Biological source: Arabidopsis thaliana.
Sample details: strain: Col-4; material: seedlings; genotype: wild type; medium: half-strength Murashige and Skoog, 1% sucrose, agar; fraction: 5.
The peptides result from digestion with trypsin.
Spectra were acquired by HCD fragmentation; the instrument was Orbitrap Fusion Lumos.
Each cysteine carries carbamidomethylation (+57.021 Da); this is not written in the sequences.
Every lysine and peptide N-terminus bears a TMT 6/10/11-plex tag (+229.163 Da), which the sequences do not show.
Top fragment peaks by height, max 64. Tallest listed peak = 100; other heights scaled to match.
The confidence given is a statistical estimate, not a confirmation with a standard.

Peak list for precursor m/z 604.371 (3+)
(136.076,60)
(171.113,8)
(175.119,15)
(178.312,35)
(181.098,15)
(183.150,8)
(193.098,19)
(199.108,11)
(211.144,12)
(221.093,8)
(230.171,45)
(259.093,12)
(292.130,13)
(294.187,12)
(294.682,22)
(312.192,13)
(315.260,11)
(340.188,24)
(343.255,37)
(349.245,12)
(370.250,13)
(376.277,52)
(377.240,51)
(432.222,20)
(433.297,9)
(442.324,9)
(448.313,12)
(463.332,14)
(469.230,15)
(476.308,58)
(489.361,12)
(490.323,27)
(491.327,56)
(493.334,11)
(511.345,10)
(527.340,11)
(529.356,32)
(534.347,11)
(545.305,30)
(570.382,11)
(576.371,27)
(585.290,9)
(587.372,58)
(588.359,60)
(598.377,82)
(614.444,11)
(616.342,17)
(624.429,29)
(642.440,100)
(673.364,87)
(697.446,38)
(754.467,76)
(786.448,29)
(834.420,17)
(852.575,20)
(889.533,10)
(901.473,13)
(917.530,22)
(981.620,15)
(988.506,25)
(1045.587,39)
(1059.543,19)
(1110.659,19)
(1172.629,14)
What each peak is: 376.277 y1 +K; 490.323 y2 +N; 587.372 y3 +P; 294.187 y3++; 442.324 b2 +VI; 529.356 b3 +S; 642.440 b4 +I; 852.575 b6 +PL; 981.620 b7 +E; 1110.659 b8 +E; 511.345 b3-H2O; 624.429 b4-H2O; 614.444 a4; 340.188 PLE internal; 469.230 PLEE internal; 230.171 tag ion
First choice: VISIPLEELPNK via the M+1 peak, highly likely, 90%
Intensity explained: 28%
Bond coverage: 9 of 11
Observed mass: 1810.091 Da (M+1 peak)
Residues the ladder does not order: V1-I2, P5-L6
Another precursor seems to contribute: IPSAVGYQPTLASDLGALQER (4+), giving 175.119 y1; 432.222 y3; 527.340 b3; 545.305 y4; 598.377 b4; 616.342 y5; 673.364 y6; 697.446 b5; 754.467 b6; 786.448 y7; 901.473 y8; 917.530 b7; 988.506 y9; 1045.587 b8; 1059.543 y10; 1172.629 y11